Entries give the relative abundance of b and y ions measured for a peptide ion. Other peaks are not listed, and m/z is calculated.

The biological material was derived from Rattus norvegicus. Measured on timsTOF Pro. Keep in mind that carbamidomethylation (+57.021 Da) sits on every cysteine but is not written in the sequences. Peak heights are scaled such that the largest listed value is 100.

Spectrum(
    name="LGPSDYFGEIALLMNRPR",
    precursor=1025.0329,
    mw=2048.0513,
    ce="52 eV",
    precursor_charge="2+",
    mz=[272.172, 470.225, 966.420, 1083.646, 1150.542, 1269.710],
    h=[100, 74, 75, 44, 88, 25],
    label=["y2", "b5", "b9", "y9", "b11", "y11"]
)

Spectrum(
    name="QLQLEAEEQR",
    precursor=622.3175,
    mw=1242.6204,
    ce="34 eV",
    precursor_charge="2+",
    mz=[303.178, 370.208, 432.220, 483.293, 561.263, 632.300, 761.342, 874.427, 1002.485],
    h=[28, 25, 18, 13, 22, 24, 100, 30, 10],
    label=["y2", "b3", "y3", "b4", "y4", "y5", "y6", "y7", "y8"]
)

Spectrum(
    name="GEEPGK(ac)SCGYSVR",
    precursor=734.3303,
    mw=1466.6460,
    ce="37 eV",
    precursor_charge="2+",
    mz=[274.187, 361.219, 470.188, 524.283, 581.304, 640.294, 727.326, 741.335, 828.367, 887.356, 998.472, 1055.494, 1152.547, 1281.589],
    h=[50, 48, 62, 52, 50, 77, 38, 61, 100, 38, 25, 49, 22, 43],
    label=["y2", "y3", "b5", "y4", "y5", "b6", "b7", "y6", "y7", "b8", "y8", "y9", "y10", "y11"]
)

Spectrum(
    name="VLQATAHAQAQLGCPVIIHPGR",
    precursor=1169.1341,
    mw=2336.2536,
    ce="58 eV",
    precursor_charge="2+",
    mz=[412.255, 466.252, 584.340, 692.420, 721.399, 792.436, 888.541, 920.495, 991.532, 1105.594, 1119.591, 1346.736, 1616.869],
    h=[54, 34, 30, 30, 49, 73, 86, 34, 40, 100, 31, 54, 66],
    label=["b4", "y4", "b6", "y6", "b7", "b8", "y8", "b9", "b10", "y10", "b11", "y12", "y15"]
)

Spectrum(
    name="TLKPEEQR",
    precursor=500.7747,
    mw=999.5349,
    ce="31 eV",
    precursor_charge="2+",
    mz=[303.178, 432.220, 561.263, 658.315, 698.372, 786.410, 899.495],
    h=[6, 3, 6, 100, 5, 19, 2],
    label=["y2", "y3", "y4", "y5", "b6", "y6", "y7"]
)

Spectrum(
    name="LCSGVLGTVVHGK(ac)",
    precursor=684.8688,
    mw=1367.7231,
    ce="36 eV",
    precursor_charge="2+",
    mz=[274.122, 361.154, 383.204, 418.175, 482.272, 517.244, 581.341, 630.328, 682.388, 687.349, 739.410, 788.397, 852.494, 951.562, 1008.584, 1095.616, 1123.593],
    h=[100, 32, 22, 29, 27, 71, 27, 25, 12, 4, 76, 22, 61, 20, 22, 36, 18],
    label=["b2", "b3", "y3", "b4", "y4", "b5", "y5", "b6", "y6", "b7", "y7", "b8", "y8", "y9", "y10", "y11", "b11"]
)

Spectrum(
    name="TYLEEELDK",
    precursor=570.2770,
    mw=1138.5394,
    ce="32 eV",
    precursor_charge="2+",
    mz=[262.140, 265.118, 375.224, 504.266, 507.245, 633.309, 636.288, 762.352, 875.436, 878.414, 1038.499],
    h=[71, 48, 30, 67, 48, 57, 24, 47, 100, 31, 39],
    label=["y2", "b2", "y3", "y4", "b4", "y5", "b5", "y6", "y7", "b7", "y8"]
)

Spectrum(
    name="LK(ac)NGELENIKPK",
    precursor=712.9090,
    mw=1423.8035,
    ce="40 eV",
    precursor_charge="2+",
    mz=[244.166, 284.197, 372.261, 398.240, 455.261, 485.345, 584.304, 599.388, 697.388, 728.430, 826.430, 841.514, 970.557, 1027.578, 1053.557, 1141.621, 1311.727],
    h=[23, 33, 24, 22, 16, 25, 35, 42, 36, 26, 61, 43, 23, 40, 11, 100, 20],
    label=["y2", "b2", "y3", "b3", "b4", "y4", "b5", "y5", "b6", "y6", "b7", "y7", "y8", "y9", "b9", "y10", "y11"]
)

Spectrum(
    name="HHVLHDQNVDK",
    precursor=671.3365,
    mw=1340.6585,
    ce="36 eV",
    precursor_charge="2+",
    mz=[262.140, 275.125, 361.208, 374.194, 475.251, 487.278, 603.310, 624.336, 718.337, 739.363, 855.396, 867.422, 968.480, 981.465, 1067.548, 1080.533, 1195.560, 1204.607],
    h=[46, 100, 22, 40, 20, 46, 86, 29, 57, 33, 82, 9, 75, 12, 65, 14, 17, 40],
    label=["y2", "b2", "y3", "b3", "y4", "b4", "y5", "b5", "y6", "b6", "y7", "b7", "y8", "b8", "y9", "b9", "b10", "y10"]
)